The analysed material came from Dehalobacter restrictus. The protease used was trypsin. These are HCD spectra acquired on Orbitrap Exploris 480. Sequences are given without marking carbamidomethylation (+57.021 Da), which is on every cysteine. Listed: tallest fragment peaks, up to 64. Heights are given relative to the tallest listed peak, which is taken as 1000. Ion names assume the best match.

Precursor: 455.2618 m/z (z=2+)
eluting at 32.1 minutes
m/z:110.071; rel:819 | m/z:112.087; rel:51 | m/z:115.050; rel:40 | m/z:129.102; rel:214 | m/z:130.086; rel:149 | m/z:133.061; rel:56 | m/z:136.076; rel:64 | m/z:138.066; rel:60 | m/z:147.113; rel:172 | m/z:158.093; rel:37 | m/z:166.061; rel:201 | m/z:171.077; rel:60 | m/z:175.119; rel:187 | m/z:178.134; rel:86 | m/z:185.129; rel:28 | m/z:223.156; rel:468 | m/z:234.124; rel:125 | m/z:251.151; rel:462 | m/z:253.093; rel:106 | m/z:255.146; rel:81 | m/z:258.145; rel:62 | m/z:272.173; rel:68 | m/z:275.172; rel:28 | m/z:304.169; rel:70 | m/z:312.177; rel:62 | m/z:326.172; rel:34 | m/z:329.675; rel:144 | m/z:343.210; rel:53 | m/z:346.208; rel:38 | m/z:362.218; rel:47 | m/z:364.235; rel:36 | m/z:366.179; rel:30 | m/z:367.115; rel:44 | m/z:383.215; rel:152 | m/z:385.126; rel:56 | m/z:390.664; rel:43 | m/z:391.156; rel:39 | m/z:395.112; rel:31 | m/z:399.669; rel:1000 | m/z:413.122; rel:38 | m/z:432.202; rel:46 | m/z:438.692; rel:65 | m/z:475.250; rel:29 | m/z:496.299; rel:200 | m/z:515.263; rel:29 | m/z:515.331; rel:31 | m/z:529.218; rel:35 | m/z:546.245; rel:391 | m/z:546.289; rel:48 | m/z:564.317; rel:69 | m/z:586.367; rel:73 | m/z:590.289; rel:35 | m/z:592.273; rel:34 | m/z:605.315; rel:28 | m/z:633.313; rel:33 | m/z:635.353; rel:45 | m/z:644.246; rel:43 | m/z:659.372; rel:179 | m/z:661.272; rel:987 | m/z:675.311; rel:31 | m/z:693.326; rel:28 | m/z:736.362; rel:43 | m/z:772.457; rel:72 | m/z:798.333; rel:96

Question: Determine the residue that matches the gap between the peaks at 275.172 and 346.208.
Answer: With a residue mass of 71.037, alanine (A) matches the gap of 71.036.

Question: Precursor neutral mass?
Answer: 908.509 Da, which is the difference m/z − 1.00728 multiplied by 2.

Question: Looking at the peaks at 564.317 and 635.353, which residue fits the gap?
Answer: The match is alanine (A): gap 71.036, residue mass 71.037.

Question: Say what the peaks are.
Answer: y(1)+ +K at 147.11, y(2)+ +Q at 275.17, y(3)+ +A at 346.21, y(4)+ +E at 475.25, y(5)+ +A at 546.29, y(6)+ +I at 659.37, y(7)+ +I at 772.46, b(2)+ +HI at 251.15, b(3)+ +I at 364.24, b(5)+ +AE at 564.32, b(6)+ +A at 635.35, y(1)-H2O+ at 129.10, y(1)-NH3+ at 130.09, y(2)-NH3+ at 258.15, a(2)+ at 223.16, Imm-H at 110.07

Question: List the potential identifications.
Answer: HIIAEAQK
Probability: 99%

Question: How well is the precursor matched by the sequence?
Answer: Calc. m/z 455.2613, error +1.2 ppm.

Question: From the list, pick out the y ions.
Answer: y1, y2, y3, y4, y5, y6 and y7.

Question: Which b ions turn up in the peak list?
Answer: b2, b3, b5 and b6.